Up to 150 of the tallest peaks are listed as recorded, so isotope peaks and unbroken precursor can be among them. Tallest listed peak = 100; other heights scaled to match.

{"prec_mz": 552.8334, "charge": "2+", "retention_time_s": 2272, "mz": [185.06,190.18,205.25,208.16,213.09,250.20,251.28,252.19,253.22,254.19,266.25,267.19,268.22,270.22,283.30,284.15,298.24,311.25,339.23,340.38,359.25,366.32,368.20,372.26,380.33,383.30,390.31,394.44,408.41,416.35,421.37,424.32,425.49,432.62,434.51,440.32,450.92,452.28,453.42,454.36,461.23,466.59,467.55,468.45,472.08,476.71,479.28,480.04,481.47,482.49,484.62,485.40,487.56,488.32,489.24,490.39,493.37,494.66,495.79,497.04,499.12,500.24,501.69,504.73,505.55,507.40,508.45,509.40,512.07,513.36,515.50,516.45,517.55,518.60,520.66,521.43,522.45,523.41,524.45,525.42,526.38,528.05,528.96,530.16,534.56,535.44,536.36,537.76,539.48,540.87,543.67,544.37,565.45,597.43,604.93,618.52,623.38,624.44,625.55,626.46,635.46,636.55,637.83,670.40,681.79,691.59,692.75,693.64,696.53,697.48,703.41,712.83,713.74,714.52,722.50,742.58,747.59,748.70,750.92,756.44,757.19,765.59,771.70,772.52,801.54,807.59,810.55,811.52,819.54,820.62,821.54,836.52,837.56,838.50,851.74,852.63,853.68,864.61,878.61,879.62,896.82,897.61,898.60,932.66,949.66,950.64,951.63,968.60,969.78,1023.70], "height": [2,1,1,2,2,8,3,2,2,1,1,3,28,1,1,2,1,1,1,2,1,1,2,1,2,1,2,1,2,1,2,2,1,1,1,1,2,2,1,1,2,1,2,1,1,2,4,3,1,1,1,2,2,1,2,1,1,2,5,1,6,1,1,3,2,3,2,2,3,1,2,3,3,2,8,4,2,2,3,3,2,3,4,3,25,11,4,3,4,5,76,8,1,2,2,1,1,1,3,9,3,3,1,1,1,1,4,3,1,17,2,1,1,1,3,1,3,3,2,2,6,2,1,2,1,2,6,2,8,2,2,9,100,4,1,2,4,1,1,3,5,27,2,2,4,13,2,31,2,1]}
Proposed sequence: K[+8.0142]ASIASGVDIK[+8.0142] - confident, 99%
Monoisotopic mass: 1103.6521 Da
Mass error: +0.1 ppm
Explained intensity: 54%
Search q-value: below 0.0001
Protein's organism: Staphylococcus aureus
Order taken from the database: G7-V8
Labelled peaks: b9 = 837.56, p-H2O^2+ = 543.67, y10 = 968.60, y2 = 268.22, y9 = 897.61, y7 = 697.48, b10 = 950.64, y6 = 626.46, b9-H2O = 819.54, y8 = 810.55, b9 isotope = 838.50, b5 = 479.28, y5 = 539.48, y9-H2O = 879.62, b8 = 722.50, a3 = 267.19, b2 = 208.16, y9 isotope = 898.60, b4-H2O = 390.31, b4 = 408.41, y10 isotope = 969.78, y8 isotope = 811.52, b9-H2O isotope = 820.62

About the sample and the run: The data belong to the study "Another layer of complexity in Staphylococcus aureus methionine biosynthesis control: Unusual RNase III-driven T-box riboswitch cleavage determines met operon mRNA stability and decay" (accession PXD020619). The material is from Staphylococcus aureus subsp. aureus str. Newman. The protein sample was treated with trypsin for digestion. Which fragmentation method? CID. Fragments were measured at unit resolution, so match them within 0.5 m/z.